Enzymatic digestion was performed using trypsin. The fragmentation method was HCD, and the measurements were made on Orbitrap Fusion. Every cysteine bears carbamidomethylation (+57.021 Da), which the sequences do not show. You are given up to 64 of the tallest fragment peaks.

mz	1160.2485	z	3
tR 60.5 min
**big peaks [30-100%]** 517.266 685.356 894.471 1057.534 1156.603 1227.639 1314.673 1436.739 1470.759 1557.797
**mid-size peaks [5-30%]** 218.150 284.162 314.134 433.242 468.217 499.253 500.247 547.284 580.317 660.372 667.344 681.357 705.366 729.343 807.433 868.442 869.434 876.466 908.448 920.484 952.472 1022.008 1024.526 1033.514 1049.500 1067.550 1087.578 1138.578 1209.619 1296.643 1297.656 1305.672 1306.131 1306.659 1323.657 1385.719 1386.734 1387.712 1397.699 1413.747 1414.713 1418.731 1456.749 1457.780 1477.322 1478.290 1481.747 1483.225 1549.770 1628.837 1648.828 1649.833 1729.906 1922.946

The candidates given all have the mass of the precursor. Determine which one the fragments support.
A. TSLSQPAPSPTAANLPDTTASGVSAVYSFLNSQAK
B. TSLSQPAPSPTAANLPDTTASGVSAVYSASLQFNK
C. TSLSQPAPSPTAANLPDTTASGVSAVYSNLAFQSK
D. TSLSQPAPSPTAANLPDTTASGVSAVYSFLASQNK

A fits best.

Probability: 99%
Fragment matches: y2 (218.150), b3-18 (284.162), int. PDT (314.134), y4 (433.242), b5-18 (499.253), b5 (517.266), y5 (547.284), y6 (660.372), b7-18 (667.344), b7 (685.356), y7 (807.433), b9 (869.434), y8-18 (876.466), y8 (894.471), y20^2 (1022.008), y9 (1057.534), b11 (1067.550), b12 (1138.578), y10 (1156.603), b13 (1209.619), y11 (1227.639), y12-18 (1296.643), y12-17 (1297.656), y26^2 (1305.672), y12 (1314.673), b14 (1323.657), y28^2 (1397.699), y13 (1413.747), b15-18 (1418.731), b15 (1436.739), y14 (1470.759), y30^2 (1481.747), y15 (1557.797), y16 (1628.837), b17 (1648.828), b17 isotope (1649.833), y17 (1729.906)